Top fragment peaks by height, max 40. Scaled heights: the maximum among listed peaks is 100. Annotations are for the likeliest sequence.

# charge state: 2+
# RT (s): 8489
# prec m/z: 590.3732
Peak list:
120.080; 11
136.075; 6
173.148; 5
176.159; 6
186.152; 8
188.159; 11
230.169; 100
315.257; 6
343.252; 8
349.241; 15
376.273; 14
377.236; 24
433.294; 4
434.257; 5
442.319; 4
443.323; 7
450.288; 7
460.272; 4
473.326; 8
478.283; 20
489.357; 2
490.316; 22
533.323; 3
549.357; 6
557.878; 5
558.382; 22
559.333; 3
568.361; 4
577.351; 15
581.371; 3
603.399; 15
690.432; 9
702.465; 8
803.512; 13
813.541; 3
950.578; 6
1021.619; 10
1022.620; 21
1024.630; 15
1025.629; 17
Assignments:
| m/z | ion |
|---|---|
| 376.27 | y1 +K[TMT6plex] |
| 433.29 | y2 +G |
| 490.32 | y3 +G |
| 603.40 | y4 +L |
| 702.47 | y5 +V |
| 803.51 | y6 +T |
| 377.24 | b1 +[TMT6plex]-F |
| 478.28 | b2 +T |
| 577.35 | b3 +V |
| 690.43 | b4 +L |
| 460.27 | b2-H2O |
| 349.24 | a1 |
| 450.29 | a2 |
| 549.36 | a3 |
| 581.37 | p-H2O²⁺ |
| 120.08 | imm F |
| 230.17 | whole tag |
Assignment: [TMT6plex]-FTVLGGK[TMT6plex] [high, 99%]
Elemental formula: C50[13C]8H96N10[15N]2O13
Calculated mass: 1178.7429 Da
Precursor error: -9.4 ppm

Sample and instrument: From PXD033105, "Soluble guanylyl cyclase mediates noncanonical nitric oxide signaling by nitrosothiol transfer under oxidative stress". Species in the dataset: Mus musculus and Rattus norvegicus. The study asks how soluble guanylyl cyclase (GC1) alpha subunit transfers nitrosothiols to other proteins (transnitrosation) under oxidative stress, including to oxidized thioredoxin 1 and RhoA. Cysteine S-nitrosation targets were identified by TMT-labelled quantitative proteomics with biotin-switch enrichment of modified peptides. Proteins were subjected to digestion with trypsin. The measurements were made on Q Exactive HF.